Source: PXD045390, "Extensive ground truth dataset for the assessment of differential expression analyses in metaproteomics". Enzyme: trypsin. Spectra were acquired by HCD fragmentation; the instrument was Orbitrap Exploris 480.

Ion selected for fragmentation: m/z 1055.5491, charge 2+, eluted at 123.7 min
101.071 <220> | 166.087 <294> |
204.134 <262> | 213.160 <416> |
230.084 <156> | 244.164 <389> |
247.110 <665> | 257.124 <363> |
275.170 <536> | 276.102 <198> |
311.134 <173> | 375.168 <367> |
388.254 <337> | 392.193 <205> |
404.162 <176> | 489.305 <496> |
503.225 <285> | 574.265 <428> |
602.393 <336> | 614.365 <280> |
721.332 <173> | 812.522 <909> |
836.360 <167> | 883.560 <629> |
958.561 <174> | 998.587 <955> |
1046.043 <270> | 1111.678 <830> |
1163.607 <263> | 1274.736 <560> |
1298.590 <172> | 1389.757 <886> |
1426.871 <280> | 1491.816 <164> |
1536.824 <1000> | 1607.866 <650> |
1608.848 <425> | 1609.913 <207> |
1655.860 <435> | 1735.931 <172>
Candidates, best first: {"VM[+15.9949]QQAFDYLDAPILTIAGK": 0.99}
Molecular formula: C96H152N22O29S | Share of listed intensity explained: 73% | Observed mass: 2109.084 Da
Annotation: 204.13 y2 | 275.17 y3 | 388.25 y4 | 489.31 y5 | 602.39 y6 | 812.52 y8 | 883.56 y9 | 998.59 y10 | 1111.68 y11 | 1274.74 y12 | 1389.76 y13 | 1536.82 y14 | 1607.87 y15 | 1735.93 y16 | 247.11 b2 | 375.17 b3 | 503.23 b4 | 574.27 b5 | 721.33 b6 | 836.36 b7 | 257.12 QQ internal | 276.10 M[+15.9949]Q internal | 404.16 M[+15.9949]QQ internal | 101.07 imm(Q)